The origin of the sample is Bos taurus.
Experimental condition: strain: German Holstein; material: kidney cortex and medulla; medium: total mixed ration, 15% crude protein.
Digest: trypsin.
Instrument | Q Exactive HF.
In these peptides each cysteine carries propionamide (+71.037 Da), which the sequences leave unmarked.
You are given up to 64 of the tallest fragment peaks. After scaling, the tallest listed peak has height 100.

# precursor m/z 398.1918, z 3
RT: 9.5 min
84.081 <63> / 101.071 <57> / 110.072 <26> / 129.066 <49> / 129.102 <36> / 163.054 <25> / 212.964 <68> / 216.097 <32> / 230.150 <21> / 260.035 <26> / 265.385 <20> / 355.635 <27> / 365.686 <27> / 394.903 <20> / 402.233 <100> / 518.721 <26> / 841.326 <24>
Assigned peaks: 402.233 y4 | 129.066 b2 | 216.097 b3 | 129.102 y1-H2O | 230.150 y2-H2O | 101.071 a2 | 84.081 Imm-K-NH3
Call: GASQAGM[Oxidation]TAPGTK [probable, 90%]
Modified residues: oxidation on M7; Chemical formula: C47H81N15O19S; Calculated monoisotopic mass: 1191.5554 Da; Mass error: -1.5 ppm; Backbone bonds with an ion: 3 of 12; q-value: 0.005; Protein's organism: Bos taurus